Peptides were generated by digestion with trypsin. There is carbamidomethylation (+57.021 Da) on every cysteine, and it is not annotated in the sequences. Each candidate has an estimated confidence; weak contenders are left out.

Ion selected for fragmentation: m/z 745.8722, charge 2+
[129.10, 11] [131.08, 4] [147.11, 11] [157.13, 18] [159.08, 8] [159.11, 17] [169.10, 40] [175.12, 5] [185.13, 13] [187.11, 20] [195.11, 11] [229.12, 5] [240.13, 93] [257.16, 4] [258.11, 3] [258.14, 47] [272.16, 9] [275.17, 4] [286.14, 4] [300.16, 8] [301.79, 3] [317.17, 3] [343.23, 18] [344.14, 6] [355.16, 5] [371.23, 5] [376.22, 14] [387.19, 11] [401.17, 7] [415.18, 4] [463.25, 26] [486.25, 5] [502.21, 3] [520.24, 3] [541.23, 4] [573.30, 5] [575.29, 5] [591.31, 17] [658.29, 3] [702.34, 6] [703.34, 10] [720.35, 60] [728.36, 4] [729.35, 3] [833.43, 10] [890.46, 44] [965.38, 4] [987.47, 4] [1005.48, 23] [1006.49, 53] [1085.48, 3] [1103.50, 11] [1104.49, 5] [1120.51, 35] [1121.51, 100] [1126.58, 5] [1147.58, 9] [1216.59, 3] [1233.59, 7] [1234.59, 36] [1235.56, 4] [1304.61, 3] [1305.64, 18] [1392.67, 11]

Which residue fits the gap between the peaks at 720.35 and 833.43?
The separation is 113.08, consistent with leucine or isoleucine (L/I) at residue mass 113.08.

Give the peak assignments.
147.11 y1 +K, 275.17 y2 +Q, 376.22 y3 +T, 463.25 y4 +S, 591.31 y5 +Q, 720.35 y6 +E, 833.43 y7 +I, 890.46 y8 +G, 1005.48 y9 +D, 1120.51 y10 +D, 1233.59 y11 +L, 187.11 b2 +VS, 258.14 b3 +A, 371.23 b4 +L, 486.25 b5 +D, 129.10 y1-H2O, 257.16 y2-H2O, 573.30 y5-H2O, 702.34 y6-H2O, 987.47 y9-H2O, 169.10 b2-H2O, 240.13 b3-H2O, 159.11 a2, 343.23 a4, 131.08 int(SA-CO), 157.13 int(AL-CO), 159.08 int(SA), 185.13 int(AL), 229.12 int(LD), 272.16 int(SAL), 286.14 int(DGI), 300.16 int(ALD), 344.14 int(LDD), 387.19 int(SALD), 401.17 int(LDDG), 415.18 int(ALDD)

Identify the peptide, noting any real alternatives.
VSALDDGIEQSTQK 99%

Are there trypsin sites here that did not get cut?
No.

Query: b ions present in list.
b2, b3, b4 and b5.